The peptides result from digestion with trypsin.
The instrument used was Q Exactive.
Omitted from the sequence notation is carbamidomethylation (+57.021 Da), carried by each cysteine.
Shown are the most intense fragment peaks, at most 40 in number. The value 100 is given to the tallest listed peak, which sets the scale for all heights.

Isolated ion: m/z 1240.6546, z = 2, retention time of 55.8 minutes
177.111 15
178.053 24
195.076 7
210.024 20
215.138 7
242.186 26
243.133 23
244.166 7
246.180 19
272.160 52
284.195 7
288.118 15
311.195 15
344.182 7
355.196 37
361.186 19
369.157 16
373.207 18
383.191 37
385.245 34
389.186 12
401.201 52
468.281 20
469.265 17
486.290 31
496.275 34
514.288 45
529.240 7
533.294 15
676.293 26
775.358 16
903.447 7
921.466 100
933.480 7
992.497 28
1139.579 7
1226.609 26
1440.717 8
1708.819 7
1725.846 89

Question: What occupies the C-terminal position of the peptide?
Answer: Residue: lysine (K).

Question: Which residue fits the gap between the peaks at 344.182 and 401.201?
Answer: With a residue mass of 57.021, glycine (G) matches the gap of 57.019.

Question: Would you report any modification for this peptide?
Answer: Modifications to report: none.

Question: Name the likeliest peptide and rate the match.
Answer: IETGILKPGMTISFAPSGFSAEVK (0.99)

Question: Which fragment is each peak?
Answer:
- a2, 215.138
- int LK, 242.186
- b2, 243.133
- y2, 246.180
- int TGI, 272.160
- int GIL, 284.195
- int ETG, 288.118
- b3, 344.182
- a4, 373.207
- b4-H2O, 383.191
- int TGIL, 385.245
- b4, 401.201
- a5, 486.290
- b5-H2O, 496.275
- b5, 514.288
- y5, 533.294
- y9-H2O, 903.447
- y9, 921.466
- y10, 992.497
- y11, 1139.579
- y12, 1226.609
- y14, 1440.717
- y17-NH3, 1708.819
- y17, 1725.846

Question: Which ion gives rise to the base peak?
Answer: The signal at m/z 921.466 is annotated y9: the last 9 residues (PSGFSAEVK), charge 1+.